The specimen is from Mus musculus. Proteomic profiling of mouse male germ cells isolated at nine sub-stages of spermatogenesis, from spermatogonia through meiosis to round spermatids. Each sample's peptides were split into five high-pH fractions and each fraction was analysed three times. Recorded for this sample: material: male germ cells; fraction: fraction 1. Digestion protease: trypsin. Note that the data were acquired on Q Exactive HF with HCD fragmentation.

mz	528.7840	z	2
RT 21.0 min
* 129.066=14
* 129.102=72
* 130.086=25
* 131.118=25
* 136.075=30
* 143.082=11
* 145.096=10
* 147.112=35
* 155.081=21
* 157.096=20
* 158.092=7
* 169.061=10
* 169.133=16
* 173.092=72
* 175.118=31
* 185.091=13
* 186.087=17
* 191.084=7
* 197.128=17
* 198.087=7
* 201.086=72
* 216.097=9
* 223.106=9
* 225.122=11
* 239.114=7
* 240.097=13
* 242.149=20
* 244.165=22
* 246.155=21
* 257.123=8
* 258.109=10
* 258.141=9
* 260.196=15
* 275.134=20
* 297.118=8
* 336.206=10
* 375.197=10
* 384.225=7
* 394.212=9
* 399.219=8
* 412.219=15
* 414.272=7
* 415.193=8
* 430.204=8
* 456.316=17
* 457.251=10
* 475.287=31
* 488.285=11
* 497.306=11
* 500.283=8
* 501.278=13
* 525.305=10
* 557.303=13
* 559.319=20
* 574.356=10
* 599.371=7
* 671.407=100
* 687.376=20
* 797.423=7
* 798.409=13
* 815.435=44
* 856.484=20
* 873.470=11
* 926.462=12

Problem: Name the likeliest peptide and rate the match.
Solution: AEGQPVGSALK (99%)

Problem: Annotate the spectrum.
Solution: 671.41 [y7] | 201.09 [b2] | 173.09 [a2] | 129.10 [y1-H2O] | 147.11 [y1] | 475.29 [y5] | 130.09 [y1-NH3] | 856.48 [y9] | 412.22 [int. PVGSA] | 260.20 [y2] | 240.10 [b3-H2O] | 258.11 [b3] | 525.31 [int. PVGSAL] | 336.21 [y7++] | 574.36 [y6] | 216.10 [int. GSA] | 198.09 [int. GSA-H2O]

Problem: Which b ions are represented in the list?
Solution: b2 and b3.

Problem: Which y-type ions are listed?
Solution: y1, y2, y5, y6, y7 and y9.

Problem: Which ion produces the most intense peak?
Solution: You are looking at y7 at m/z 671.407, which corresponds to the last 7 residues (PVGSALK), charge 1+.